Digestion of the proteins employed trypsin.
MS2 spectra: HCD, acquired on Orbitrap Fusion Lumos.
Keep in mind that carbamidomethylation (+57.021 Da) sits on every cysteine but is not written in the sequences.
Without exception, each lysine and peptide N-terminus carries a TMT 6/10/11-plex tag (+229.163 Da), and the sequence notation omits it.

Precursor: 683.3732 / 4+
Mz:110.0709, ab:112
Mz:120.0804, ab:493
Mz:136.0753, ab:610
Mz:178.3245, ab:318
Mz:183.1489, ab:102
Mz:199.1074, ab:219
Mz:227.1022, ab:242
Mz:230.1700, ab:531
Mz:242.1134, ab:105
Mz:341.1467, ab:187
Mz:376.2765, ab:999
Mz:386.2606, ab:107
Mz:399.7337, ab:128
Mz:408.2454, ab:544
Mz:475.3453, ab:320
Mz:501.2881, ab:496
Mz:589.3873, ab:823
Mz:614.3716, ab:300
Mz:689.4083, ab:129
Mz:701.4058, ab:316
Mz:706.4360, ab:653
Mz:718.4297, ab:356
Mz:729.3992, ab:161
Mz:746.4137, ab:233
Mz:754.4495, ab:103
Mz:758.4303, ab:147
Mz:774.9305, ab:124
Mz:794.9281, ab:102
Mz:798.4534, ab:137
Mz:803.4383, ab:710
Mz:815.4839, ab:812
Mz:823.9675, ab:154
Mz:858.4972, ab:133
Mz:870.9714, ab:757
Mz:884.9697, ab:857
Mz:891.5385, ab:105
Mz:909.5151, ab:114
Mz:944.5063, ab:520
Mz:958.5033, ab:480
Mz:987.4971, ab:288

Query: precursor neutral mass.
Multiplying (m/z − 1.00728) by 4 gives a neutral mass of 2729.464 Da.

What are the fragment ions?
120.0804 -> imm F, 136.0753 -> imm Y, 199.1074 -> internal PE-CO, 227.1022 -> internal PE, 230.1700 -> cleaved tag, 341.1467 -> internal PEN, 376.2765 -> y1, 386.2606 -> b2, 399.7337 -> y5-NH3++, 408.2454 -> y5++, 475.3453 -> y2, 501.2881 -> b3, 589.3873 -> y3, 614.3716 -> b4, 701.4058 -> b5, 718.4297 -> y4, 746.4137 -> b10++, 758.4303 -> b6, 774.9305 -> b11++, 794.9281 -> b12-NH3++, 798.4534 -> y5-NH3, 803.4383 -> b12++, 815.4839 -> y5, 884.9697 -> b13++, 958.5033 -> b14++, 987.4971 -> b8

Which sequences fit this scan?
GVDLSGNDFKGGYFPENVK, very high, 99%

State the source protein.
Protein flightless-1 homolog (FLII, Q13045), residues 12 to 30.

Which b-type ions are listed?
b2, b3, b4, b5, b6, b8, b10, b11, b12, b13 and b14.

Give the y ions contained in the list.
y1, y2, y3, y4 and y5.

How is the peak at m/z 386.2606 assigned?
The ion b2 accounts for m/z 386.2606: the first 2 residues (GV), charge 1+.